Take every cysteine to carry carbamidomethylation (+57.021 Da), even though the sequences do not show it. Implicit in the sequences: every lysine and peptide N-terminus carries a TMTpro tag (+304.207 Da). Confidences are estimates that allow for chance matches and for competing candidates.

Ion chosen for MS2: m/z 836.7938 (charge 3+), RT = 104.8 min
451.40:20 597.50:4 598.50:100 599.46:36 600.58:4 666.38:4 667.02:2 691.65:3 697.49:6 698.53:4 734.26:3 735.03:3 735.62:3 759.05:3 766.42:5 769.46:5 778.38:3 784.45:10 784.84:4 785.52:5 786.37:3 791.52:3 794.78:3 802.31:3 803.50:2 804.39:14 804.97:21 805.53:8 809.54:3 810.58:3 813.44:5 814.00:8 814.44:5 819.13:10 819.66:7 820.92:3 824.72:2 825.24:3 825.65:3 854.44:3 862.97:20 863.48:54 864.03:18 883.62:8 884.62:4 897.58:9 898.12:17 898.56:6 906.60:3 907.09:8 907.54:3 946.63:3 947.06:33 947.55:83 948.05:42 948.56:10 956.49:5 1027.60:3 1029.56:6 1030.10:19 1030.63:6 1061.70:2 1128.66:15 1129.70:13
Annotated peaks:
m/z 451.40: y1
m/z 598.50: y2
m/z 599.46: y2 isotope
m/z 697.49: y3
m/z 698.53: y3 isotope
m/z 784.45: y4
m/z 804.39: b12-H2O(2+)
m/z 813.44: b12(2+)
m/z 862.97: b13(2+) or y13(2+)
m/z 883.62: y5
m/z 884.62: y5 isotope
m/z 897.58: b14-H2O(2+)
m/z 947.06: b15-H2O(2+)
m/z 1027.60: b6
m/z 1029.56: b16(2+)
m/z 1128.66: b7
m/z 1129.70: b7 isotope
Rank 1: TYTDELTPIESAVSVFK (confidence 99%)
Calculated monoisotopic mass: 2507.3656 Da | Error: -2.4 ppm | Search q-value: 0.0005 | Source protein: NADH dehydrogenase [ubiquinone] iron-sulfur protein 3, mitochondrial (NDUFS3, O75489) | Order not shown by the fragments: T1-L6, P8-A12

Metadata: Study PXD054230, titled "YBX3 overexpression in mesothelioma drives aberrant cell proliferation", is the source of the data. Species: Homo sapiens. Protease for the digest: trypsin. MS/MS on Orbitrap Fusion Lumos, fragmentation by CID. Fragment m/z values are accurate only to about 0.5.